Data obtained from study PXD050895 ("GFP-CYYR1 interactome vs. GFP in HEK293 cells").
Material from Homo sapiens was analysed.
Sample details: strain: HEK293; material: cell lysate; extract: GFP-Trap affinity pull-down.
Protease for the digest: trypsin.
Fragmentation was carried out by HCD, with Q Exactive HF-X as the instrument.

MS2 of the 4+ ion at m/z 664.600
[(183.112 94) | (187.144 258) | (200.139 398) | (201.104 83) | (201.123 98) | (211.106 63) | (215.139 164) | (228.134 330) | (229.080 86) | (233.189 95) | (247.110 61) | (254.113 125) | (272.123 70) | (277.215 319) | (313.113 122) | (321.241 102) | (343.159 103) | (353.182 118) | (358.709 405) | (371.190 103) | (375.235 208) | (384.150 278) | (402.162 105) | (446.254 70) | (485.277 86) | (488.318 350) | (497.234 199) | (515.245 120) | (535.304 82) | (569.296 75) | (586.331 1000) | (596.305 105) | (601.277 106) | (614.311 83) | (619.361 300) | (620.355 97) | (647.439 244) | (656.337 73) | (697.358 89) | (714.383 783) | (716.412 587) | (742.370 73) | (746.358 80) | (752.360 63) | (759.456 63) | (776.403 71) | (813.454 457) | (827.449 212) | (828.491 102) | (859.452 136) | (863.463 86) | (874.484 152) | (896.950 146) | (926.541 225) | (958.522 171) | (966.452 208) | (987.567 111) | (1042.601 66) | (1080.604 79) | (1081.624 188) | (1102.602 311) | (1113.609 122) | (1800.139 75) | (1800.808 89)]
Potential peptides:
1. LKDEDLLPSKYFEVDFPMIVTR (prob. 0.90)
Modifications: none
Monoisotopic mass: 2654.3666 Da
Explained intensity: 21%
Bonds covered: 7 of 21
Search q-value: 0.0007
Organism: Homo sapiens
Observed mass: 2654.371 Da
Peaks accounted for:
358.709,y6++
375.235,y3
488.318,y4
601.277,b5
619.361,y5
716.412,y6
752.360,internal-PSKYFE
827.449,b7
896.950,b15++
Probably mixed in: NLDLDSIIAEVK [z=2] - b2 228.134, b3 343.159, y7 759.456, y8 874.484, y9 987.567, y10 1102.602